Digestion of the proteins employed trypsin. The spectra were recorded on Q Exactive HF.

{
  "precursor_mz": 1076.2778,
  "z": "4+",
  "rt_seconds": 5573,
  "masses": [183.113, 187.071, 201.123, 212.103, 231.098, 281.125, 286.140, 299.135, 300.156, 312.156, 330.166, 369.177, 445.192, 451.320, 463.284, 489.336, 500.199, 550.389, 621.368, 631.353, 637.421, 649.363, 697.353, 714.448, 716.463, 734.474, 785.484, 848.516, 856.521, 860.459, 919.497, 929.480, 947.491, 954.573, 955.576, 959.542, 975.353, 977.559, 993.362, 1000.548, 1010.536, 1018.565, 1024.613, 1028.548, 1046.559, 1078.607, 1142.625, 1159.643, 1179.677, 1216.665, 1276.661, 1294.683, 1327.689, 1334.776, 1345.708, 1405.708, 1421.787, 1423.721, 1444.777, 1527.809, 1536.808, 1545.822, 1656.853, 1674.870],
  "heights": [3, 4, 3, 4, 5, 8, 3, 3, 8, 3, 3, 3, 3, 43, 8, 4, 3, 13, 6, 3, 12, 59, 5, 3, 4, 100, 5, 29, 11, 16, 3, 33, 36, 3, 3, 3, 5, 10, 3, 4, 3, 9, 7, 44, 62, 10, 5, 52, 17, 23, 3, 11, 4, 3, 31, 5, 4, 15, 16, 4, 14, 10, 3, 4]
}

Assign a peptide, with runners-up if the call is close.
1) (tmtpro)-GTWPNSVLGEVTEVDSSGESDDTVIEDTTENPSVK(tmtpro) (99%)

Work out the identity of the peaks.
451.320 -> y1, 550.389 -> y2, 637.421 -> y3, 734.474 -> y4, 848.516 -> y5, 977.559 -> y6, 1078.607 -> y7, 1294.683 -> y9, 1423.721 -> y10, 1536.808 -> y11, 463.284 -> b2, 649.363 -> b3, 860.459 -> b5, 947.491 -> b6, 1046.559 -> b7, 1159.643 -> b8, 1216.665 -> b9, 1345.708 -> b10, 1444.777 -> b11, 1545.822 -> b12, 1674.870 -> b13, 716.463 -> y4-H2O, 959.542 -> y6-H2O, 1276.661 -> y9-H2O, 1405.708 -> y10-H2O, 631.353 -> b3-H2O, 929.480 -> b6-H2O, 1028.548 -> b7-H2O, 1142.625 -> b8-NH3, 1327.689 -> b10-H2O, 1527.809 -> b12-H2O, 1656.853 -> b13-H2O, 621.368 -> a3, 919.497 -> a6, 1018.565 -> a7, 183.113 -> int VT-H2O, 187.071 -> int GE, 201.123 -> int VT, 212.103 -> int PN, 231.098 -> int TE, 281.125 -> int PNS-H2O, 286.140 -> int GEV, 299.135 -> int PNS, 300.156 -> int LGE, 312.156 -> int EVT-H2O, 330.166 -> int EVT, 445.192 -> int TEVD

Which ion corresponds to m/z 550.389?
The peak at m/z 550.389 comes from y2, that is, the last 2 residues (VK), charge 1+.

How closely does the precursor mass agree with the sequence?
That is an error of -0.5 ppm, since the calculated m/z is 1076.2784.